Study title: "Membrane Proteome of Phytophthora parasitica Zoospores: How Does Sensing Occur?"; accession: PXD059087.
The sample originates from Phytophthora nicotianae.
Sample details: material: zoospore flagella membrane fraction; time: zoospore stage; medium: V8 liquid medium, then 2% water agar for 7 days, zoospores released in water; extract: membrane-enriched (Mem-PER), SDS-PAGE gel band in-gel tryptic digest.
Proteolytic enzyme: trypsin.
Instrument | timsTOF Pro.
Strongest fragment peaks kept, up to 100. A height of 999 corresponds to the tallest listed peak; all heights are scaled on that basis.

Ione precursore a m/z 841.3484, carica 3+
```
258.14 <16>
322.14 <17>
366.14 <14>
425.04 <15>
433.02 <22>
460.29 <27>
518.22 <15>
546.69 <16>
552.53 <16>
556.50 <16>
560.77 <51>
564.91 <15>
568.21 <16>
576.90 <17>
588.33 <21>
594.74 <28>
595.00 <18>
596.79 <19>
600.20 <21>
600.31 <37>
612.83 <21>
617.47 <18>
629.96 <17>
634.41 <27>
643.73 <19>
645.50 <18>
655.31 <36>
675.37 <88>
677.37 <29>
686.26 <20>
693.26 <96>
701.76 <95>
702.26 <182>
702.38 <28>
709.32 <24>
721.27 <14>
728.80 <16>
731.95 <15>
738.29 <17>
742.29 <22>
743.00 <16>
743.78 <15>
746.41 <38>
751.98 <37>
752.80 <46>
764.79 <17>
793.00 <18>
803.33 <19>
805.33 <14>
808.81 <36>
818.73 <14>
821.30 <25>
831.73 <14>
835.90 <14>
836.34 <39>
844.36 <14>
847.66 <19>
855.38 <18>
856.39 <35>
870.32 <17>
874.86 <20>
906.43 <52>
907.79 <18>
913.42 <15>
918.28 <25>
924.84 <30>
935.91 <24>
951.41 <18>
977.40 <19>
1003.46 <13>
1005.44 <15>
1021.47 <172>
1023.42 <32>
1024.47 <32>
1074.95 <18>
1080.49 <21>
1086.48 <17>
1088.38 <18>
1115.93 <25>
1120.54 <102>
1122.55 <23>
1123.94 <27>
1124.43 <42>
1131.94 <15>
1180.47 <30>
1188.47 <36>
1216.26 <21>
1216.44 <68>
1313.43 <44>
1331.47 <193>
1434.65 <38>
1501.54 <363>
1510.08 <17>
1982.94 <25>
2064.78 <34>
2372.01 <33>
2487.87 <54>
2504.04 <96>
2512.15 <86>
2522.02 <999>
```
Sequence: NADMHEDM(+15.99)QQDAVDC(+57.02)ASQALEK (prob. 90%) / NADM(+15.99)HEDMQQDAVDC(+57.02)ASQALEK (prob. 5%)
Chemical formula: C98H156N30O42S3 | Intensity explained: 56% | Stretches of unproven order: N1-H5, E6-D7, M8-Q9, A19-L20
Labelled peaks for the first candidate: y2-H2O = 258.14 | y4 = 460.29 | y10++ = 560.77 | y5 = 588.33 | b10-NH3++ = 600.20 | y6 = 675.37 | b12++ = 701.76 | y13-NH3++ = 709.32 | b13-H2O++ = 742.29 | y7 = 746.41 | b14++ = 808.81 | y15++ = 855.38 | y8 = 906.43 | y17++ = 977.40 | y9-H2O = 1003.46 | y9 = 1021.47 | b9 = 1088.38 | y10 = 1120.54 | b20++ = 1123.94 | b21++ = 1188.47 | b10 = 1216.44 | b11-H2O = 1313.43 | b11 = 1331.47 | y13 = 1434.65 | b13 = 1501.54 | p = 2522.02